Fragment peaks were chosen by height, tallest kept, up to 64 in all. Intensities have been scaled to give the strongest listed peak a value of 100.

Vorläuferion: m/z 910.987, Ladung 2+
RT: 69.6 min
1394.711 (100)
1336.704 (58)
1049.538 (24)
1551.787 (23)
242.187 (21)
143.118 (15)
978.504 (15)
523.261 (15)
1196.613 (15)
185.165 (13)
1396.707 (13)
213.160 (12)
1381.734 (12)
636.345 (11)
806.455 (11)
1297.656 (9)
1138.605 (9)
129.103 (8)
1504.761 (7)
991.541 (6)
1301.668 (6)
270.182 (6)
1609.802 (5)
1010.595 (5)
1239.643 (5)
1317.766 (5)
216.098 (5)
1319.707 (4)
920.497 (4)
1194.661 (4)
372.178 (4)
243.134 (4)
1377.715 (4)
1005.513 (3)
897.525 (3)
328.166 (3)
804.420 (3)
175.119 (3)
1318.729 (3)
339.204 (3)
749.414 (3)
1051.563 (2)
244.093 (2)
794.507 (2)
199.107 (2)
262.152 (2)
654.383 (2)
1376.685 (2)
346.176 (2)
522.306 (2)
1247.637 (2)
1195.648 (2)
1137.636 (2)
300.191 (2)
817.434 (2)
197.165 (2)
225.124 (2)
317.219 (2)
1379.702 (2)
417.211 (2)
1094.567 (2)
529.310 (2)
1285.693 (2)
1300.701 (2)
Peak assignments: a1 = 143.118, y1 = 175.119, a2 = 242.187, y2 = 262.152, b2 = 270.182, internal-PTF-H2O = 328.166, b3-H2O = 339.204, internal-PTF = 346.176, internal-PTFA = 417.211, y5 = 523.261, y6 = 636.345, y8 = 806.455, y16-NH3^2+ = 817.434, y9 = 920.497, y10 = 991.541, y11 = 1138.605, y12 = 1239.643, y13 = 1336.704, y15 = 1551.787
Interpretation: [Carbamidomethyl]-LVSQPTFANGLIGGFSR - 0.70
Observed mass: 1819.959 Da

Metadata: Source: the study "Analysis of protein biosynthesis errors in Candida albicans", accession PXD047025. The material is from Candida albicans. Sample details: strain: T0; genotype: wild type; material: cells; medium: YPD; time: exponential phase (OD 1.0-1.5). Digestion was done with trypsin. MS used: Q Exactive.